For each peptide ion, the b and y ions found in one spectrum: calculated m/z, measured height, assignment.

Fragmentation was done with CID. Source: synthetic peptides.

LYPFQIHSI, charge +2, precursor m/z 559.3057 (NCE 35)
277.15 | 17 = b2
356.19 | 2 = y3
421.23 | 100 = y7++
469.28 | 2 = y4
502.76 | 2 = y8++
597.34 | 1 = y5
744.40 | 1 = y6
762.42 | 1 = b6
841.46 | 61 = y7

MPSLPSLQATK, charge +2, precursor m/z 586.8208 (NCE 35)
229.10 | 5 = b2
316.13 | 6 = b3
319.20 | 1 = y3
372.72 | 17 = y7++
429.22 | 15 = b4
447.26 | 2 = y4
472.77 | 1 = y9++
521.30 | 54 = y10++
560.34 | 2 = y5
647.37 | 3 = y6
726.39 | 2 = b7
744.43 | 100 = y7
857.51 | 7 = y8
944.54 | 18 = y9
1041.59 | 10 = y10

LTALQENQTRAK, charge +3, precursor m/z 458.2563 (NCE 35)
187.63 | 5 = y3++
215.14 | 8 = b2
359.20 | 1 = y6++
423.73 | 3 = y7++
487.75 | 5 = y8++
544.30 | 10 = y9++
579.81 | 100 = y10++
630.34 | 16 = y11++

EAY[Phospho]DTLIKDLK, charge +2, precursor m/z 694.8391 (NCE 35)
260.20 | 100 = y2
375.22 | 17 = y3
415.77 | 1 = y7++
444.12 | 1 = b3
503.32 | 46 = y4
559.14 | 3 = b4
594.80 | 8 = y9++
616.40 | 33 = y5
630.32 | 6 = y10++
660.19 | 1 = b5
729.49 | 11 = y6
773.28 | 4 = b6
830.53 | 24 = y7
886.36 | 5 = b7
945.56 | 5 = y8
1014.45 | 2 = b8
1129.48 | 14 = b9
1188.59 | 2 = y9
1242.57 | 6 = b10

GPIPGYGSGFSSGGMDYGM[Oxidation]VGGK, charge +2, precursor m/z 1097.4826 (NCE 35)
564.28 | 1 = y6
727.34 | 6 = y7
729.36 | 1 = b8
842.37 | 2 = y8
915.38 | 1 = y19++
933.45 | 3 = b10
963.90 | 100 = y20++
1020.48 | 5 = b11
1030.43 | 2 = y10
1087.45 | 1 = y11
1174.49 | 2 = y12
1261.52 | 3 = y13
1408.59 | 2 = y14
1465.61 | 2 = y15
1467.62 | 5 = b16
1609.66 | 2 = y17
1926.80 | 2 = y20

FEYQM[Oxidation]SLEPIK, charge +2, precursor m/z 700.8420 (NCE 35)
260.20 | 2 = y2
277.12 | 26 = b2
357.25 | 77 = y3
440.18 | 10 = b3
486.29 | 42 = y4
562.79 | 100 = y9++
568.24 | 9 = b4
599.38 | 9 = y5
686.41 | 33 = y6
715.28 | 8 = b5
802.31 | 4 = b6
833.44 | 44 = y7
915.39 | 23 = b7
961.50 | 37 = y8
1044.43 | 73 = b8
1124.57 | 62 = y9
1253.61 | 2 = y10
1254.57 | 27 = b10

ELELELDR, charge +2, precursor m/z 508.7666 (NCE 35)
175.12 | 6 = y1
243.13 | 15 = b2
290.15 | 39 = y2
323.18 | 1 = y5++
372.18 | 7 = b3
387.70 | 10 = y6++
403.23 | 94 = y3
485.26 | 4 = b4
532.27 | 100 = y4
614.30 | 4 = b5
645.36 | 44 = y5
727.39 | 2 = b6
774.40 | 23 = y6
842.41 | 1 = b7

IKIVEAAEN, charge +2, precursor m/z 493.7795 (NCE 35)
242.19 | 17 = b2
262.10 | 18 = y2
333.14 | 26 = y3
355.27 | 10 = b3
363.23 | 2 = b7++
404.18 | 57 = y4
427.75 | 7 = b8++
437.24 | 6 = y8++
454.34 | 90 = b4
533.22 | 84 = y5
583.38 | 74 = b5
632.29 | 14 = y6
654.42 | 51 = b6
725.46 | 56 = b7
745.37 | 32 = y7
854.50 | 100 = b8
873.47 | 4 = y8

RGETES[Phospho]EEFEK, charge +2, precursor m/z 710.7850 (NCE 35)
214.13 | 9 = b2
276.16 | 22 = y2
287.14 | 8 = b5++
341.16 | 10 = y5++
343.17 | 23 = b3
423.22 | 86 = y3
424.66 | 28 = y6++
435.16 | 12 = b7++
444.22 | 4 = b4
489.18 | 5 = y7++
499.68 | 12 = b8++
539.70 | 15 = y8++
552.27 | 62 = y4
573.26 | 40 = b5
604.22 | 14 = y9++
637.73 | 16 = b10++
681.31 | 100 = y5
848.31 | 24 = y6
869.30 | 22 = b7
998.35 | 57 = b8
1078.40 | 13 = y8
1145.41 | 31 = b9
1207.44 | 7 = y9
1264.46 | 7 = y10
1274.46 | 67 = b10

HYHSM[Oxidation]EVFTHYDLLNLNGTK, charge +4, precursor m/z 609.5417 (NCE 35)
219.60 | 1 = b3++
263.11 | 3 = b4++
301.13 | 7 = b2
305.18 | 4 = y3
336.63 | 5 = b5++
380.22 | 1 = y7++
401.15 | 14 = b6++
419.22 | 8 = y4
429.89 | 19 = y11+++
436.76 | 7 = y8++
438.19 | 4 = b3
450.69 | 14 = b7++
463.58 | 3 = y12+++
483.54 | 12 = b11+++
494.28 | 6 = y9++
521.88 | 100 = b12+++
524.22 | 4 = b8++
525.22 | 5 = b4
532.31 | 11 = y5
545.62 | 3 = y14+++
559.58 | 7 = b13+++
574.75 | 5 = b9++
575.81 | 8 = y10++
588.64 | 5 = y15+++
597.27 | 9 = b14+++
635.29 | 7 = b15+++
637.65 | 2 = y16+++
643.27 | 14 = b10++
644.34 | 9 = y11++
646.35 | 42 = y6
666.66 | 8 = y17+++
672.98 | 3 = b16+++
694.86 | 4 = y12++
710.99 | 1 = b17+++
712.35 | 1 = y18+++
724.81 | 2 = b11++
730.00 | 6 = b18+++
759.44 | 29 = y7
763.68 | 2 = b19+++
766.70 | 10 = y19+++
768.40 | 32 = y13++
782.32 | 24 = b12++
801.30 | 3 = b6
817.93 | 12 = y14++
838.86 | 41 = b13++
872.52 | 15 = y8
882.45 | 18 = y15++
895.40 | 10 = b14++
900.37 | 3 = b7
952.43 | 15 = b15++
987.55 | 21 = y9
999.49 | 3 = y17++
1008.97 | 1 = b16++
1047.44 | 1 = b8
1148.48 | 2 = b9
1149.55 | 1 = y19++
1150.61 | 9 = y10

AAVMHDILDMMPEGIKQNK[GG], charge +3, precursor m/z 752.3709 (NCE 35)
261.16 | 7 = y1
369.68 | 7 = b7++
372.72 | 2 = y5++
373.19 | 1 = b4
375.20 | 4 = y2
401.23 | 2 = y6++
426.23 | 2 = b8++
465.75 | 1 = y7++
483.74 | 7 = b9++
503.26 | 4 = y3
510.25 | 3 = b5
514.28 | 100 = y8++
549.26 | 16 = b10++
579.80 | 10 = y9++
614.78 | 8 = b11++
625.28 | 4 = b6
631.35 | 19 = y4
645.32 | 8 = y10++
663.31 | 4 = b12++
702.83 | 3 = y11++
727.83 | 6 = b13++
738.36 | 7 = b7
744.44 | 7 = y5
756.34 | 2 = b14++
759.38 | 2 = y12++
801.46 | 20 = y6
812.88 | 3 = b15++
815.92 | 2 = y13++
851.44 | 6 = b8
873.43 | 5 = y14++
876.93 | 4 = b16++
930.50 | 8 = y7
940.96 | 8 = b17++
941.96 | 13 = y15++
966.47 | 23 = b9
997.98 | 20 = b18++
1007.48 | 11 = y16++
1027.55 | 69 = y8
1057.02 | 1 = y17++
1097.51 | 36 = b10
1158.59 | 3 = y9
1228.55 | 40 = b11

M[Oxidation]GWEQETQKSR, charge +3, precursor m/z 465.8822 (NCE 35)
205.06 | 4 = b2
310.18 | 15 = y5++
374.70 | 11 = y6++
390.25 | 4 = y3
391.14 | 19 = b3
438.73 | 100 = y7++
518.30 | 4 = y4
520.19 | 4 = b4
596.29 | 67 = y9++
624.80 | 59 = y10++

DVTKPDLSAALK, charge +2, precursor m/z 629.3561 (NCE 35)
215.10 | 2 = b2
260.20 | 2 = y2
316.15 | 5 = b3
331.23 | 2 = y3
402.27 | 1 = y4
407.74 | 1 = y8++
464.24 | 2 = b9++
471.78 | 11 = y9++
489.30 | 2 = y5
499.76 | 2 = b10++
522.31 | 13 = y10++
541.30 | 2 = b5
556.30 | 2 = b11++
571.84 | 26 = y11++
602.39 | 13 = y6
656.33 | 5 = b6
717.41 | 2 = y7
814.47 | 100 = y8
927.48 | 3 = b9
942.56 | 7 = y9
998.52 | 6 = b10
1043.61 | 7 = y10
1111.60 | 6 = b11

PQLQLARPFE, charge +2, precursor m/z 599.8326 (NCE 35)
226.12 | 38 = b2
295.13 | 5 = y2
310.16 | 2 = y5++
339.20 | 24 = b3
392.18 | 42 = y3
404.25 | 7 = b7++
430.73 | 1 = y7++
452.77 | 6 = b8++
467.26 | 18 = b4
487.28 | 4 = y8++
526.31 | 30 = b9++
548.28 | 48 = y4
551.31 | 16 = y9++
580.35 | 23 = b5
619.32 | 59 = y5
651.38 | 19 = b6
732.40 | 42 = y6
807.48 | 85 = b7
860.46 | 53 = y7
973.55 | 100 = y8
1051.60 | 2 = b9
1101.61 | 5 = y9